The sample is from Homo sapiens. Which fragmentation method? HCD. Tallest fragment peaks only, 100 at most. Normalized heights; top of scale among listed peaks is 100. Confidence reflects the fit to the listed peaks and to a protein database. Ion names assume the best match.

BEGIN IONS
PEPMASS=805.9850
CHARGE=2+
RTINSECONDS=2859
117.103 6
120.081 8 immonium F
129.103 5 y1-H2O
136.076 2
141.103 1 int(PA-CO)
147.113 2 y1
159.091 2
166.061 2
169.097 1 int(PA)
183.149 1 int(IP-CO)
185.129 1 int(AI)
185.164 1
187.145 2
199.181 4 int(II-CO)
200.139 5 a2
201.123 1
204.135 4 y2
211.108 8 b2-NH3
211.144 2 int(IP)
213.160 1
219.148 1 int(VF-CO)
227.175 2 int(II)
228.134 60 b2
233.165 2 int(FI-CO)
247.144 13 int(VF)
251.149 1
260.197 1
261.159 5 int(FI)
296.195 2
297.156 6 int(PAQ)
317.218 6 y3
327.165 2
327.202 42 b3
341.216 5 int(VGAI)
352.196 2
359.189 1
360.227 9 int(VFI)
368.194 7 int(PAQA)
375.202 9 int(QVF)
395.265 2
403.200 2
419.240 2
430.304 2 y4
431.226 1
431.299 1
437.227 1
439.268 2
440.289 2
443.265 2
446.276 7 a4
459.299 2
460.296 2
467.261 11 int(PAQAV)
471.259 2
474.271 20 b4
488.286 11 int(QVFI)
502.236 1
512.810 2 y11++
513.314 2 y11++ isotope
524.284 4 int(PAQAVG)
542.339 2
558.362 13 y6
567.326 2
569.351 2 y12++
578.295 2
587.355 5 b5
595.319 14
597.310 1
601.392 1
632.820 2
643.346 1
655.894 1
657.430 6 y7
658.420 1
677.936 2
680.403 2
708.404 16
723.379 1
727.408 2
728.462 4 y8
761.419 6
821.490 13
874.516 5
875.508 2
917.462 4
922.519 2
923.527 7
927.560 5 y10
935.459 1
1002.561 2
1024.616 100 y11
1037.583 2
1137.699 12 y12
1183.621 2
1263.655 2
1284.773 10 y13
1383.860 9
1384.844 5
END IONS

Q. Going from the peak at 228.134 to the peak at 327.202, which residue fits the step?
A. With a residue mass of 99.068, valine (V) matches the gap of 99.068.

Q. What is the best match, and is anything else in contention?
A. VQVFIPAQAVGAIIGK
Est. probability: 99%
Not ruled out: none close